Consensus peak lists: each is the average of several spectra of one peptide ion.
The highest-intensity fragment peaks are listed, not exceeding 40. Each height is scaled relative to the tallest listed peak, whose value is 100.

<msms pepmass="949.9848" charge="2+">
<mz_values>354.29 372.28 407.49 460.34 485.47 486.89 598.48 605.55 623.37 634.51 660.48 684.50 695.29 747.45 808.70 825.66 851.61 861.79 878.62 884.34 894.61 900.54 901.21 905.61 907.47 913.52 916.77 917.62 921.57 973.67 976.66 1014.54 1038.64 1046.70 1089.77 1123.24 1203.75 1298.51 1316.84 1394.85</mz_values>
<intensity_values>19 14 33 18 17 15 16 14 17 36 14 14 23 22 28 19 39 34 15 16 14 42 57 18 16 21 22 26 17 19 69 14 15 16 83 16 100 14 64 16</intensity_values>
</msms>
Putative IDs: {"SNS[+79.9663]TILNLDNLNIFLK": 0.45, "S[+79.9663]NSTILNLDNLNIFLK": 0.45, "SNST[+79.9663]ILNLDNLNIFLK": 0.10}
Interpreted peaks, taking the likeliest candidate: b4-98 372.28; y3 407.49; b5-98 485.47; b6-98 598.48; y5 634.51; y6 747.45; b8-98 825.66; y7 861.79; precursor-98(2+) 901.21; b8-18 905.61; y8 976.66; b9 1038.64; y9 1089.77; y10 1203.75; y11 1316.84; b13-98 1394.85

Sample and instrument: The sample under study is from Plasmodium falciparum. The experiment used CID for fragmentation. Fragments were measured at unit resolution, so match them within 0.5 m/z.